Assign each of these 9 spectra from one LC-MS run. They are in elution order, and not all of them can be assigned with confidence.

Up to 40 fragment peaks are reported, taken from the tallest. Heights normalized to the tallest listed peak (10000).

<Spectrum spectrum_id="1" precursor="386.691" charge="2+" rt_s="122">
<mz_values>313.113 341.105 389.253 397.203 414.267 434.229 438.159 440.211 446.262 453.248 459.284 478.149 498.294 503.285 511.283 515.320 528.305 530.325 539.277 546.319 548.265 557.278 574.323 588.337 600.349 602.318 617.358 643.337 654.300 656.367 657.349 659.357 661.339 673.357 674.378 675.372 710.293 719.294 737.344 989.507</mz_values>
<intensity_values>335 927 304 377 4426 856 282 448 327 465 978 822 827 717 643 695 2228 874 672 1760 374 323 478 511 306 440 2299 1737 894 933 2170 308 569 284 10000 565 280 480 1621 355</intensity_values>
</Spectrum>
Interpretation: EDNPGIK (75%)
Measured neutral mass: 771.367 Da
Ion assignments: 341.105 (b3-H2O), 414.267 (y4), 438.159 (b4-H2O), 511.283 (y5-NH3), 528.305 (y5), 643.337 (y6)

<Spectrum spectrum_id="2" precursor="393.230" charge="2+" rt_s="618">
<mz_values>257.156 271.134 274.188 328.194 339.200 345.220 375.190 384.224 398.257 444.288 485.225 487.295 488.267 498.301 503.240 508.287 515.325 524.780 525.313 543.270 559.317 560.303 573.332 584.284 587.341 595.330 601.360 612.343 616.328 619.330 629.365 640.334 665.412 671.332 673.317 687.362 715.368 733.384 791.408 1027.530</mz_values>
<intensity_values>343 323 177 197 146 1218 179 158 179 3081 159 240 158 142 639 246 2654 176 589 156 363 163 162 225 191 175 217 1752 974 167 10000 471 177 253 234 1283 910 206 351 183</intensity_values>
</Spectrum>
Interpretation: GVNAVAVR (95%)
Modified residues: none | Monoisotopic mass: 784.4555 Da | Protein: Uncharacterized protein (PDIGIT_LOCUS4131, A0A9W4U867) | Measured neutral mass: 784.445 Da | Residues the ladder does not order: G1-V2, V7-R8
Ion assignments: 257.156 (y2-NH3), 271.134 (b3), 274.188 (y2), 328.194 (y3-NH3), 345.220 (y3), 384.224 (parent-H2O++), 444.288 (y4), 498.301 (y5-NH3), 515.325 (y5), 612.343 (y6-NH3), 629.365 (y6)

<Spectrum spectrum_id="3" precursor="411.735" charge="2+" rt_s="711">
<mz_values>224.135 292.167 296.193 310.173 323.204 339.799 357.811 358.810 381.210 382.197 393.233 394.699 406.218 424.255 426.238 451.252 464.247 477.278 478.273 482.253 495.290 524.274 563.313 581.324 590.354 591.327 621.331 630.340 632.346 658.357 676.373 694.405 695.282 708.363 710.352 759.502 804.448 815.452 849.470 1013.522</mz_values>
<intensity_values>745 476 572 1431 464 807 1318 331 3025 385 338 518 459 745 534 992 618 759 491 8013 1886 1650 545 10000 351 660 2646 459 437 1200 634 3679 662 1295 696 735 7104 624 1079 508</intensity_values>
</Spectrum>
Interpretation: QLVTAYK (99%)
Modified residues: none | Monoisotopic mass: 821.4647 Da | Protein: Sidoreflexin (PDIGIT_LOCUS9453, A0A9W4UI08) | Measured neutral mass: 821.455 Da | Residues the ladder does not order: Y6-K7
Ion assignments: 224.135 (b2-H2O), 310.173 (y2), 323.204 (b3-H2O), 381.210 (y3), 424.255 (b4-H2O), 464.247 (y4-H2O), 482.253 (y4), 495.290 (b5-H2O), 563.313 (y5-H2O), 581.324 (y5), 658.357 (b6-H2O), 694.405 (y6)

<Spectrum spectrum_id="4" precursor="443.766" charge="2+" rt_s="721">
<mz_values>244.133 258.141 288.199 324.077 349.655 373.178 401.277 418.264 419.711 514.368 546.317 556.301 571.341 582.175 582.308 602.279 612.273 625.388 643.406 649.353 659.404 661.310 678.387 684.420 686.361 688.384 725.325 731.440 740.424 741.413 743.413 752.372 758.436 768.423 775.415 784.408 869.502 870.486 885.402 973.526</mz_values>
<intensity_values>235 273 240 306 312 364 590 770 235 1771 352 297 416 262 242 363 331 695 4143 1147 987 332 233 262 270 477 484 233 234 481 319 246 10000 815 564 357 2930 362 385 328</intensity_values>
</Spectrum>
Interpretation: KDEIIIR (50%); or KDEIILR (15%)
Measured neutral mass: 885.517 Da
Ion assignments under the best match: 244.133 (b2), 288.199 (y2), 373.178 (b3), 401.277 (y3), 514.368 (y4), 582.308 (b5-NH3), 625.388 (y5-H2O), 643.406 (y5), 740.424 (y6-H2O), 741.413 (y6-NH3), 758.436 (y6)

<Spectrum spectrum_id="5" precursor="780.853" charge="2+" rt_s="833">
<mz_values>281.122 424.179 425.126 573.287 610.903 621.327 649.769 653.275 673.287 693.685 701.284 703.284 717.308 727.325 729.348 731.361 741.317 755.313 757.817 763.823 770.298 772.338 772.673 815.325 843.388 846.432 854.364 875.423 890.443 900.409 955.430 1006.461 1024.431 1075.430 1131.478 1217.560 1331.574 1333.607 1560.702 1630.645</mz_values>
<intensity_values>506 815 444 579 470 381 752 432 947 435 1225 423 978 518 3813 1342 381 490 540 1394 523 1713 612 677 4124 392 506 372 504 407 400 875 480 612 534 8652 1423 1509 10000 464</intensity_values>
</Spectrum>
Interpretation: GATNPNYNPNDDIR (90%)
Modified residues: none | Monoisotopic mass: 1559.6964 Da | Protein: RRM domain-containing protein (PDIGIT_LOCUS12101, A0A9W4UNJ0) | Measured neutral mass: 1559.691 Da | Residues the ladder does not order: G1-T3, P5-N6, P9-R14
Ion assignments: 424.179 (b5-NH3), 701.284 (b7-NH3), 729.348 (y6), 772.338 (parent-NH3++), 815.325 (b8-NH3), 843.388 (y7), 1006.461 (y8), 1217.560 (y10), 1331.574 (y11), 1560.702 (parent)

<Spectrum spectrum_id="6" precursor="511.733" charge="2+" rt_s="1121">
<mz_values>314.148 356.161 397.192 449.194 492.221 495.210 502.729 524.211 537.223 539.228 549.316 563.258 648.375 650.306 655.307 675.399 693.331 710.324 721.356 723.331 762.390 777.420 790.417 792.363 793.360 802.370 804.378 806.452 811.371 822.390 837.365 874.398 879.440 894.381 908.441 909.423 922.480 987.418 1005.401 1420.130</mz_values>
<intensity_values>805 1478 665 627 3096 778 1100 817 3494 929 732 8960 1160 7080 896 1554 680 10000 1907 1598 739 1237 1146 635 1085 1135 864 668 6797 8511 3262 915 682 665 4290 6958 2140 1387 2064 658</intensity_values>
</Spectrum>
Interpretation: NPTFADMAR (98%)
Modified residues: none | Monoisotopic mass: 1021.4651 Da | Protein: Carrier domain-containing protein (PDIGIT_LOCUS15739, A0A9W4XVL8) | Measured neutral mass: 1021.451 Da | Residues the ladder does not order: N1-P2, D6-R9
Ion assignments: 492.221 (y4), 502.729 (parent-H2O++), 563.258 (y5), 710.324 (y6), 793.360 (y7-H2O), 811.371 (y7)

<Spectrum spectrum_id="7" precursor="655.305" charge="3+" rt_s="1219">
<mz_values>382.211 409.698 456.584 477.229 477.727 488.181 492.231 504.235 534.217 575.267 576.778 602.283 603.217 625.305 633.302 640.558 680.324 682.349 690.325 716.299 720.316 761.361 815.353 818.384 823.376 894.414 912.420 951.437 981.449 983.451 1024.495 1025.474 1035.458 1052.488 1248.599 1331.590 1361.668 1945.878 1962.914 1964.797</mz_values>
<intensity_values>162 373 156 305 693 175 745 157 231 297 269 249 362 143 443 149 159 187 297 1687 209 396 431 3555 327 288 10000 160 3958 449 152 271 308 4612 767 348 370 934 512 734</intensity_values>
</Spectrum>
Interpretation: none found
Measured neutral mass: 1962.893 Da

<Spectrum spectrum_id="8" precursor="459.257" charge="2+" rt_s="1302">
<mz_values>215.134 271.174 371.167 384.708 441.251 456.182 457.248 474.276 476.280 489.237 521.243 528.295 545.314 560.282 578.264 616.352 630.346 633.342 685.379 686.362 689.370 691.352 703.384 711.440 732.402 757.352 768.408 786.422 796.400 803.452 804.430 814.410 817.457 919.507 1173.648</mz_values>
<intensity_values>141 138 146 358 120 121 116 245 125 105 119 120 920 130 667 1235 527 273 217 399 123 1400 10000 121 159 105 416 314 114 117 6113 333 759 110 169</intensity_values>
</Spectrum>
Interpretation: ITSAAWLR (98%)
Modified residues: none | Monoisotopic mass: 916.5131 Da | Protein: Uncharacterized protein (PDIGIT_LOCUS7240, A0A9W4UDH1) | Measured neutral mass: 916.499 Da | Residues the ladder does not order: W6-R8
Ion assignments: 271.174 (y2-NH3), 457.248 (y3-NH3), 474.276 (y3), 545.314 (y4), 616.352 (y5), 685.379 (y6-H2O), 686.362 (y6-NH3), 703.384 (y6), 786.422 (y7-H2O), 804.430 (y7)

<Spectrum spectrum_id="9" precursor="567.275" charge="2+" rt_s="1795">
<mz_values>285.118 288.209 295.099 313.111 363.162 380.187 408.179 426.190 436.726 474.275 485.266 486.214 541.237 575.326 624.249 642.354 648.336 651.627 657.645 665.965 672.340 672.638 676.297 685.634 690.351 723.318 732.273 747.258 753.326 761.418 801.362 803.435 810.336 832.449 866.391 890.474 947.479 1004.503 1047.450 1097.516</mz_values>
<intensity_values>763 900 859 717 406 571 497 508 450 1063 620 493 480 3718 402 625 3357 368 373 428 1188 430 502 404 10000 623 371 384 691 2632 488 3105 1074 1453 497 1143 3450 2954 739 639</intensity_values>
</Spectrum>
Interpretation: EGGSLDTWLR (99%)
Modified residues: none | Monoisotopic mass: 1132.5513 Da | Protein: Exoribonuclease phosphorolytic domain-containing protein (PDIGIT_LOCUS14185, A0A9W4UUJ9) | Measured neutral mass: 1132.535 Da | Residues the ladder does not order: W8-R10
Ion assignments: 313.111 (b4-H2O), 426.190 (b5-H2O), 436.726 (y7-H2O++), 474.275 (y3), 575.326 (y4), 672.340 (y5-H2O), 690.351 (y5), 803.435 (y6), 890.474 (y7), 947.479 (y8), 1004.503 (y9)

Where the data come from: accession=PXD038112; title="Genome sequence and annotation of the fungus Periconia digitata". The sample originates from Periconia digitata. Conditions of this sample: strain: Y3 (CNCM I-4278); material: mycelium. Protease for the digest: trypsin. The instrument was timsTOF Pro.